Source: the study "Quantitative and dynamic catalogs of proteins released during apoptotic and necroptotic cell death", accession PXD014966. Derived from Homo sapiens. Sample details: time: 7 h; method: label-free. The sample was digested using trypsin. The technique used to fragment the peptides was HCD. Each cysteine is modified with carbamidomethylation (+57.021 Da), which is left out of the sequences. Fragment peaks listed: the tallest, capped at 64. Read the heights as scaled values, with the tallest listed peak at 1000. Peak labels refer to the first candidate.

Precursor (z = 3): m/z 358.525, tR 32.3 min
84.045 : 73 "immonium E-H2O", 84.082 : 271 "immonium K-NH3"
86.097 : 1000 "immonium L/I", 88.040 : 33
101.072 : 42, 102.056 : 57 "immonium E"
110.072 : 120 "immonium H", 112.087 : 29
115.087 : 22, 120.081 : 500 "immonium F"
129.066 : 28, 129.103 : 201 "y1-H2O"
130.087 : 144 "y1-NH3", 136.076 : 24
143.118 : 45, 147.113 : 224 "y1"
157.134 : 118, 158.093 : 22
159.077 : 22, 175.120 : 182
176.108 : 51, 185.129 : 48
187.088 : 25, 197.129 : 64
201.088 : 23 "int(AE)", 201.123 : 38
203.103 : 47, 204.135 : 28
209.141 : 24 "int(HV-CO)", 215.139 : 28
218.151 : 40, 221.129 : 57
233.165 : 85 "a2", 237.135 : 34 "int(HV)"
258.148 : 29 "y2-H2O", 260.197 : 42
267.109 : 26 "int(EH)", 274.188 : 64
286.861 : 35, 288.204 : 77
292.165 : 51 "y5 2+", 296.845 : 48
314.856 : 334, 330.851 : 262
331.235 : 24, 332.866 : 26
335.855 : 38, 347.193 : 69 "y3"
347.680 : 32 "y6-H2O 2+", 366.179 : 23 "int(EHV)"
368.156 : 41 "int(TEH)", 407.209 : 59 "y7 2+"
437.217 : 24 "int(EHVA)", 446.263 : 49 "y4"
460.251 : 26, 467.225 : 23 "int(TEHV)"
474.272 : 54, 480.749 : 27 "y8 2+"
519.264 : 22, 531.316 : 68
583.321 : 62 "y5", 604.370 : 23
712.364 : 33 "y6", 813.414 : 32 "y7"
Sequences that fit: {"LFTEHVAEK": "99%"}
Molecular formula: C49H76N12O15
Intensity explained: 61%
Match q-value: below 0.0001
From protein: CDK2-associated and cullin domain-containing protein 1 (CACUL1, Q86Y37)
Residues: 251-259
Observed mass: 1072.553 Da
Residues the ladder does not order: A7-E8